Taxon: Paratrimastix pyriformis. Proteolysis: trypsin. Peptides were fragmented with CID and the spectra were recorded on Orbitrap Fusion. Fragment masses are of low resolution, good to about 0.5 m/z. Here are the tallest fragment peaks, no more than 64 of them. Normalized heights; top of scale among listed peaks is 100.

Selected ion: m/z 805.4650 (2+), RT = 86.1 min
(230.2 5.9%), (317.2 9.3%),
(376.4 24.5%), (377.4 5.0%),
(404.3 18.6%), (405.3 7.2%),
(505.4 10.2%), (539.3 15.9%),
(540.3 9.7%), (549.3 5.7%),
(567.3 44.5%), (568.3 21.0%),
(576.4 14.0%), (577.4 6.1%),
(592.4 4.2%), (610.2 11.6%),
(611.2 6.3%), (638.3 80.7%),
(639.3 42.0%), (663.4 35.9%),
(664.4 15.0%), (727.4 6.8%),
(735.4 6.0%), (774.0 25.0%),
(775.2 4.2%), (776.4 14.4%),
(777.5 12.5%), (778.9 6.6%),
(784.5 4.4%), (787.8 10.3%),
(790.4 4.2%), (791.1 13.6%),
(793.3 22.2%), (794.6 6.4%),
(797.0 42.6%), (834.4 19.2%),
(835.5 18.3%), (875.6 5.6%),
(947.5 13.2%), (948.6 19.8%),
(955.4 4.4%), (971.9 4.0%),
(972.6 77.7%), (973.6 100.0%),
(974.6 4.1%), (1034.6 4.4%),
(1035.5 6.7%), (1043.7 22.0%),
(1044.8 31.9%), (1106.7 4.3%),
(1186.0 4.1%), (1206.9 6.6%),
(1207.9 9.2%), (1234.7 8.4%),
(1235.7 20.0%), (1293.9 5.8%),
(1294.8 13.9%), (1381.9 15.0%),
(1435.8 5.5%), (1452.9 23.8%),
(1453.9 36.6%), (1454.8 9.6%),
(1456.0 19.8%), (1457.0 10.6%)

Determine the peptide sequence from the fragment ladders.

With a charge of 2+, the precursor at m/z 805.4650 amounts to 1608.915 Da as a neutral molecule.

With water plus a proton (19.018) as the starting point, the y ladder from the C-terminus reads:
y1 376.4: +357.4 = K(+229.16)
y2 505.4: +129.0 = E
y3 576.4: +71.0 = A
y4 663.4: +87.0 = S
y5 776.4: +113.0 = L/I
y6 875.6: +99.2 = V
y7 972.6: +97.0 = P
y8 1043.7: +71.1 = A
Interval from the last y ion to the full peptide (MH+): 566.2 = an unassigned stretch

The b series is read from the N-terminus and starts from a proton (1.007):
b1 317.2: +316.2 = S with the terminal +229.16
b2 404.3: +87.1 = S
b3 567.3: +163.0 = Y
b4 638.3: +71.0 = A
b5 735.4: +97.1 = P
b6 834.4: +99.0 = V
b7 947.5: +113.1 = L/I
b8 1034.6: +87.1 = S
b10 1234.7: +200.1 = a mass that would fit A + E, or L/I + S, or T + V
From the final b ion to the full peptide (MH+, water subtracted): 357.2 = K(+229.16)

The assignment is (tmt)-SSYAPVISAEK(tmt), and calculation gives its mass as 1608.913 Da. Note that the steps do not separate L from I.

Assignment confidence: 0.99
Fragment ions: b4 = 638.3, y7 = 972.6, b3 = 567.3, b4 M+1 = 639.3, y4 = 663.4, y1 = 376.4, y8 = 1043.7, b3 M+1 = 568.3, b6 = 834.4, b2 = 404.3, a3 = 539.3, y4 M+1 = 664.4, y5 = 776.4, y3 = 576.4, b7 = 947.5, y2 = 505.4, b1 = 317.2, b10 = 1234.7, b2 M+1 = 405.3, y3 M+1 = 577.4, b5 = 735.4, b3-H2O = 549.3, y6 = 875.6, y1 M+1 = 377.4, b8 = 1034.6